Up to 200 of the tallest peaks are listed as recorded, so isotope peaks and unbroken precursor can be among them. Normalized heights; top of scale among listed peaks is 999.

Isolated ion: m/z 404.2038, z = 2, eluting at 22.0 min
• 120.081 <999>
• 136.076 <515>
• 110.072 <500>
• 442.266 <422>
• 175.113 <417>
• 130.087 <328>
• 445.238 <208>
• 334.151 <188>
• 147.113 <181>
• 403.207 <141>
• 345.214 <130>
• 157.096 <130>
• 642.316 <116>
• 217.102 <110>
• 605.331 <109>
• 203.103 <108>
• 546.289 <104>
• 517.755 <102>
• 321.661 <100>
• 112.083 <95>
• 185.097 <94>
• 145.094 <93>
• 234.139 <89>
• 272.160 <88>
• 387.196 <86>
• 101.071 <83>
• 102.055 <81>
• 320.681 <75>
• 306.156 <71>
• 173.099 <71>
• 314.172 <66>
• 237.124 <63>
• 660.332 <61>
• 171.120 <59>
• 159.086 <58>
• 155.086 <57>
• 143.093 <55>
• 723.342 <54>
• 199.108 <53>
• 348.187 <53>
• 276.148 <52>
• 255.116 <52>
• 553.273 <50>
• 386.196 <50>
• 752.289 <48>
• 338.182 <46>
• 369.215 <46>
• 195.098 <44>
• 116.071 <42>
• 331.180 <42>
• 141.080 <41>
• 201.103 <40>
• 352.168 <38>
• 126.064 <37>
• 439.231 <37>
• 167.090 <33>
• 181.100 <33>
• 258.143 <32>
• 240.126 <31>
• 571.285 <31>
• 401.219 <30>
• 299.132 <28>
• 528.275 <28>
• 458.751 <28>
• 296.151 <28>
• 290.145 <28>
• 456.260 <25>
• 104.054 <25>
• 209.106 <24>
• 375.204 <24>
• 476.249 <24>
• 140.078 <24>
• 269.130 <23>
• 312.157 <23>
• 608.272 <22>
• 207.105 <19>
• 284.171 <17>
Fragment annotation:
  147.11 y1 +K
  348.19 y3 +NS
  445.24 y4 +P
  546.29 y5 +T
  660.33 y6 +N
  130.09 y1-NH3
  528.28 y5-H2O
  642.32 y6-H2O
  321.66 y6-H2O^2
  120.08 immonium F
Candidate: FNTPNSK
Probability: 98%
Lower-ranked matches: -
Explained intensity: 28%
Bond coverage: 5 of 6
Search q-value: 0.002
Precursor neutral mass: 806.393 Da

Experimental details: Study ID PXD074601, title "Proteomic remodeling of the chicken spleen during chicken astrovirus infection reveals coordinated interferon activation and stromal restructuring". Sample organism: Gallus gallus. The sample: strain: specific-pathogen-free White Leghorn; material: spleen; time: 4 days post-infection. Proteolytic enzyme: trypsin. The mass spectrometer was Q Exactive.